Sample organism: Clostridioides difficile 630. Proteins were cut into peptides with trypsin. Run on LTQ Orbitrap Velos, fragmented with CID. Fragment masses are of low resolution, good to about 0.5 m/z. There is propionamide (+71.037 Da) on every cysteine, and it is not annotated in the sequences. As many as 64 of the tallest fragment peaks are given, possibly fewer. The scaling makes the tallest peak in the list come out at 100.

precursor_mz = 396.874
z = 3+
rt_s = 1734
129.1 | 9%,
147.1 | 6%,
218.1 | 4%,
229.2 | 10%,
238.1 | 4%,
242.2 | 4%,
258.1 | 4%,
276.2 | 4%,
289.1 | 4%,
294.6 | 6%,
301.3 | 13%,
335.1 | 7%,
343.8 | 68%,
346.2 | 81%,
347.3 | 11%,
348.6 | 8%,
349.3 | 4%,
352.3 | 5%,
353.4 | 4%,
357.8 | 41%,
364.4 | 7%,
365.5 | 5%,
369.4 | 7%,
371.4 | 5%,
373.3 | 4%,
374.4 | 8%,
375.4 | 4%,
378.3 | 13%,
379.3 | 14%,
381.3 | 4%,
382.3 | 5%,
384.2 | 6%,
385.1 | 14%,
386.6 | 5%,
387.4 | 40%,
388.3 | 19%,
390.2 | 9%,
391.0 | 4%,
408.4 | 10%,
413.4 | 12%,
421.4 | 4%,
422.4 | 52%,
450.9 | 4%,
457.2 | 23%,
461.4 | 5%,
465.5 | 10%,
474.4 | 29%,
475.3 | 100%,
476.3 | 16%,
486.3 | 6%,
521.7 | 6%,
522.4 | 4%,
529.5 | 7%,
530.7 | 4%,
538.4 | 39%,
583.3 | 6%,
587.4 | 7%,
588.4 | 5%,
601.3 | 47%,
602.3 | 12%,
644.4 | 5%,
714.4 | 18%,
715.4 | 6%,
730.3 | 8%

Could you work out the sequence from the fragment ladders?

With m/z 396.874 and charge 3+, the precursor has a neutral mass of 1187.600 Da.

Starting from water plus a proton (19.018), the y series reads from the C-terminus:
y1 147.1: +128.1 = K/Q
y2 218.1: +71.0 = A
y3 289.1: +71.0 = A
y4 346.2: +57.1 = G
y5 475.3: +129.1 = E
From: last y ion; to: whole peptide (MH+); difference: 713.3 = an unread stretch

The b-ion series, read from the N-terminus, with a start of 1.007 (one proton):
b2 242.2: +241.2 = maybe K/Q + L/I; order not shown
b3 371.4: +129.2 = E
b5 601.3: +229.9 = maybe D + D, or E + T, or M + V; order not shown
b6 714.4: +113.1 = L/I

The steps fix <241.2>E<229.9>LEGAA(K/Q), where a mass stands for residues that they leave open. I and L are not distinguished.

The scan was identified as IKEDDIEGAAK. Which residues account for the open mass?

IK weighs 241.179, for the gap of 241.2.
DD weighs 230.054, for the gap of 229.9.
The peptide's calculated mass is 1187.603 Da.

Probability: 0.99
Peak annotations: [(475.3, "y5"), (346.2, "y4"), (422.4, "b7++"), (601.3, "b5"), (357.8, "b6++"), (538.4, "y10++"), (474.4, "y9++"), (714.4, "b6"), (476.3, "y5 iso1"), (301.3, "b5++"), (413.4, "b7-H2O++"), (602.3, "b5 iso1"), (229.2, "y5-H2O++"), (465.5, "y9-H2O++"), (129.1, "y1-H2O"), (147.1, "y1"), (715.4, "b6 iso1"), (371.4, "b3"), (352.3, "y7++"), (242.2, "b2"), (238.1, "y5++"), (450.9, "b8++"), (218.1, "y2"), (289.1, "y3")]